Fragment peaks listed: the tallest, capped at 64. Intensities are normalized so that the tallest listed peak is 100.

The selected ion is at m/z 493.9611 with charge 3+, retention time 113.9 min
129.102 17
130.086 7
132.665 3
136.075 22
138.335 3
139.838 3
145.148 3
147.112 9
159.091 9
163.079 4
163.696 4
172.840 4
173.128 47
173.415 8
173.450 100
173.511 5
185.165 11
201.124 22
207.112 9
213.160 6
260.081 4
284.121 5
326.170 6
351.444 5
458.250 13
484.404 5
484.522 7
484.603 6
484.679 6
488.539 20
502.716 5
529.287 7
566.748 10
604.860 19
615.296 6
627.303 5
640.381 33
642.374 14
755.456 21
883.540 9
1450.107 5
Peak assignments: {"458.250": "y(3)", "529.287": "y(4)", "642.374": "y(5)", "755.456": "y(6)", "883.540": "y(7)", "604.860": "y(10)++", "640.381": "y(11)++", "201.124": "b(2)", "173.128": "a(2)", "284.121": "internal APD", "326.170": "internal PDL", "159.091": "immonium W"}
Sequence: SLAPDLKIIAPWR
Estimated confidence: 0.99
PTMs: none
Molecular formula: C70H114N18O17
Calculated monoisotopic mass: 1478.8609 Da
Mass error: +0.4 ppm
Explained intensity: 40%
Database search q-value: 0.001
Source protein: Argininosuccinate synthase (argG, C0D5U4)
Organism: [Clostridium] asparagiforme
Stretches of unproven order: S1-L2, P4-L6, P11-R13

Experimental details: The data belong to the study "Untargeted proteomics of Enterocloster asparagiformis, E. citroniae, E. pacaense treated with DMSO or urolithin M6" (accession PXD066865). Sample details: material: cell lysate; treatment: vehicle (DMSO); time: 4 h. Digestion protease: trypsin. Analysis was carried out on Orbitrap Fusion.